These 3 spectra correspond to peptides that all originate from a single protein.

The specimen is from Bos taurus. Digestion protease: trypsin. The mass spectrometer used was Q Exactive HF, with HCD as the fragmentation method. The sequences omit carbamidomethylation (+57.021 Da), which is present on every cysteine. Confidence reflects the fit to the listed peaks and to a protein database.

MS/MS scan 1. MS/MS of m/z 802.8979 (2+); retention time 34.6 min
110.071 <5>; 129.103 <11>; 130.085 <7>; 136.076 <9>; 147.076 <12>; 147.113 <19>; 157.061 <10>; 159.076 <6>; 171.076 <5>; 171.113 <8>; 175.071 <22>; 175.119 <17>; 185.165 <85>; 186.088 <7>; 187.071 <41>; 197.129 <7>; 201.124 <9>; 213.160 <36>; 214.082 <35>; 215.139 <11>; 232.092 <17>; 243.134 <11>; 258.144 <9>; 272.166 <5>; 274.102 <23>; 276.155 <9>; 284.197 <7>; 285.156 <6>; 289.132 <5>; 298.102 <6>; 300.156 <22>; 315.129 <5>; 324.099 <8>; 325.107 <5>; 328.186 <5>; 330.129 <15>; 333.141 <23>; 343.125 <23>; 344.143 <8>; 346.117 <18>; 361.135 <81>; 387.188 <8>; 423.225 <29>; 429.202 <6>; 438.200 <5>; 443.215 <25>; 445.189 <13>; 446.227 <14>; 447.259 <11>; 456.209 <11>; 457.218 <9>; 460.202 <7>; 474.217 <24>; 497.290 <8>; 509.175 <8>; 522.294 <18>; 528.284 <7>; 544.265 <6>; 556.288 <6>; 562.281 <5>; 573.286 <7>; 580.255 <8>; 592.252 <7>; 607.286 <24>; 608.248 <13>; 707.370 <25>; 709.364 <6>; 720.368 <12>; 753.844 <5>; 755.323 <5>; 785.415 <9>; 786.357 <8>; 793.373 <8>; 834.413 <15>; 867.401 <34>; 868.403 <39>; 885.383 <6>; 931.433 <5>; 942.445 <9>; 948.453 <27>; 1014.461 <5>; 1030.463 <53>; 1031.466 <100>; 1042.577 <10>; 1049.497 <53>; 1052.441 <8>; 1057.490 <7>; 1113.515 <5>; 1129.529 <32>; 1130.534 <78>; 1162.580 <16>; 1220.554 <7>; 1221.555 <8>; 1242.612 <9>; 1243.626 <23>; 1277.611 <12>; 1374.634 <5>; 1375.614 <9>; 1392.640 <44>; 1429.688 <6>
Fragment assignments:
m/z 147.113: y_1 +K
m/z 447.259: y_4 +NSV
m/z 607.286: y_5 +C
m/z 720.368: y_6 +L
m/z 834.413: y_7 +N
m/z 948.453: y_8 +N
m/z 1049.497: y_9 +T
m/z 1162.580: y_10 +L
m/z 1277.611: y_11 +D
m/z 1392.640: y_12 +D
m/z 213.160: b_2 +IV
m/z 328.186: b_3 +D
m/z 443.215: b_4 +D
m/z 129.103: y_1-H2O
m/z 130.085: y_1-NH3
m/z 931.433: y_8-NH3
m/z 573.286: y_10-NH3^2+
m/z 1374.634: y_12-H2O
m/z 1375.614: y_12-NH3
m/z 868.403: b_8-NH3
m/z 185.165: a_2
m/z 330.129: VDD internal
m/z 344.143: DDL internal
m/z 445.189: DDLT internal
Suggested sequence: IVDDLTNNLCNSVK
Confidence: 99%
Other contenders: n/a
Apparently also in the isolation window: SSGEIVYCGQVFEK, charge 2, m/z 801.87; its peaks: b_2 175.071, b_3 232.092, y_2 276.155, b_4 361.135, y_3 423.225, b_5 474.217, y_4 522.294, y_6 707.370, y_7 867.401, y_8 1030.463, y_9 1129.529, y_10 1242.612

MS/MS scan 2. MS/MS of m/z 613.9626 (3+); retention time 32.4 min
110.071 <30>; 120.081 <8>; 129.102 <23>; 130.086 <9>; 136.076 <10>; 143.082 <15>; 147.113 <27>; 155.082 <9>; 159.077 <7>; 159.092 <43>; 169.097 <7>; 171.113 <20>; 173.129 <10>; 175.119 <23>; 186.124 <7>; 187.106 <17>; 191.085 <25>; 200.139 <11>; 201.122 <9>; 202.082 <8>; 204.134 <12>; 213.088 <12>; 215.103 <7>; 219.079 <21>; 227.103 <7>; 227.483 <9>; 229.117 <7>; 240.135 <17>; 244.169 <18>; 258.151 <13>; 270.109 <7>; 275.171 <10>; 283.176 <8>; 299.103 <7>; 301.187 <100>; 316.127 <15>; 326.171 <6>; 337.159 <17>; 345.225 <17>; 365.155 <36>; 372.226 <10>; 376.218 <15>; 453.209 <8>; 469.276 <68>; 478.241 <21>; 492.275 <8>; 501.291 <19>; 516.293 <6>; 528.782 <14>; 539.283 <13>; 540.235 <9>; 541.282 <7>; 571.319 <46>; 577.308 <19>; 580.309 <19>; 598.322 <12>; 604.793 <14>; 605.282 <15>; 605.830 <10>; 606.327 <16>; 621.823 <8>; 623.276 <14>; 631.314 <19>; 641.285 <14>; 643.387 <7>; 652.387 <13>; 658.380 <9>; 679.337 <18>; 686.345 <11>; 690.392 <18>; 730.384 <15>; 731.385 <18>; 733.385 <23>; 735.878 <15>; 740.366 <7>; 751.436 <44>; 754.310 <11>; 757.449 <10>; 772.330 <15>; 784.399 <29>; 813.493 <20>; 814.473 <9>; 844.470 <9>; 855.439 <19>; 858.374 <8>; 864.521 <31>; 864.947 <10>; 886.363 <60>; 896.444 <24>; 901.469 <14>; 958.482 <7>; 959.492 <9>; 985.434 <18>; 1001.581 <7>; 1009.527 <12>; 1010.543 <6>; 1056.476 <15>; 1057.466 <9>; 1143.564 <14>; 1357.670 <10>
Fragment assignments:
m/z 147.113: y_1 +K
m/z 204.134: y_2 +G
m/z 301.187: y_3 +P
m/z 372.226: y_4 +A
m/z 469.276: y_5 +P
m/z 598.322: y_6 +E
m/z 784.399: y_7 +W
m/z 855.439: y_8 +A
m/z 215.103: b_2 +DV
m/z 453.209: b_4 +TH
m/z 540.235: b_5 +S
m/z 641.285: b_6 +T
m/z 772.330: b_7 +M
m/z 886.363: b_8 +N
m/z 985.434: b_9 +V
m/z 1056.476: b_10 +A
m/z 129.102: y_1-H2O
m/z 130.086: y_1-NH3
m/z 186.124: y_2-H2O
m/z 283.176: y_3-H2O
m/z 580.309: y_6-H2O
m/z 623.276: b_6-H2O
m/z 187.106: a_2
m/z 858.374: a_8
m/z 110.071: imm(H)
m/z 159.092: imm(W)
Suggested sequence: DVTHSTMNVAWEPAPGK
Confidence: 99%
Other contenders: n/a
Apparently also in the isolation window: IGSLIDVNQSKDPEGLR, charge 3, m/z 614.33; its peaks: b_2 171.113, y_1 175.119, y_3 345.225, y_5 571.319, y_6 686.345, y_8 901.469, y_12 1357.670

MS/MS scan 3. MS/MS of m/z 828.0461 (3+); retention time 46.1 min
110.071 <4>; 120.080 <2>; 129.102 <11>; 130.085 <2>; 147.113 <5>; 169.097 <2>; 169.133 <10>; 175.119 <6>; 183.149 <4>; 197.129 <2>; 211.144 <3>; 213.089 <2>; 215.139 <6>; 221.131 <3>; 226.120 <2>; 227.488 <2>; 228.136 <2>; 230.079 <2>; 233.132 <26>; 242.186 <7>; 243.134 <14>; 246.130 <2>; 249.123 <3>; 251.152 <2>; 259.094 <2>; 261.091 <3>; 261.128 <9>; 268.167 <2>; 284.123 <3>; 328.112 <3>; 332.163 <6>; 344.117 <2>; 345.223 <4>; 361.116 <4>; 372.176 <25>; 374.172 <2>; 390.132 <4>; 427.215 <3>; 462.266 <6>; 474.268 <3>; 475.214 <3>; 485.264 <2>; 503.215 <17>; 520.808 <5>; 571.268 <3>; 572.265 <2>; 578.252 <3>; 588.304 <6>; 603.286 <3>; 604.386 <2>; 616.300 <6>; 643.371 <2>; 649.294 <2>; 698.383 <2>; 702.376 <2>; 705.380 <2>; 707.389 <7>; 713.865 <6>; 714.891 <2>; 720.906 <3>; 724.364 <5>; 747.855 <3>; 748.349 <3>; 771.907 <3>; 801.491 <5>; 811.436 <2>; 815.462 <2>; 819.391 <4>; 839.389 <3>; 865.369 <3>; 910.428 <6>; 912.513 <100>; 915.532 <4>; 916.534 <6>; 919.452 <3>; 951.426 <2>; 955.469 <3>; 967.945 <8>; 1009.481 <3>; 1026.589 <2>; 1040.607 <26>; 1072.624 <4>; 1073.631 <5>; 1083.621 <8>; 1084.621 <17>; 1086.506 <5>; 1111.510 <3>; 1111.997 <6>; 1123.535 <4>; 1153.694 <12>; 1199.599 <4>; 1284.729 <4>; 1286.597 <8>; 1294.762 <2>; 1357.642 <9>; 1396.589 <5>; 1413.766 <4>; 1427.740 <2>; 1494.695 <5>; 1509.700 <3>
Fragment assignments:
m/z 175.119: y_1 +R
m/z 462.266: y_4 +SLS
m/z 724.364: y_6 +FD
m/z 839.389: y_7 +D
m/z 910.428: y_8 +A
m/z 1009.481: y_9 +V
m/z 1123.535: y_10 +N
m/z 1286.597: y_11 +Y
m/z 1357.642: y_12 +A
m/z 1494.695: y_13 +H
m/z 747.855: y_13^2+
m/z 967.945: y_17^2+
m/z 1111.510: y_20^2+ +ATD
m/z 261.128: b_2 +M(+15.99)I
m/z 332.163: b_3 +A
m/z 197.129: b_2-CH4SO
m/z 268.167: b_3-CH4SO
m/z 233.132: a_2
m/z 110.071: imm(H)
m/z 120.080: imm(F)
Suggested sequence: M(+15.99)IATDPDDIHAYNVADFDSLSR
Confidence: 99%
Other contenders: n/a

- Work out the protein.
  Collagen alpha-1(XII) chain (COL12A1, F1N401).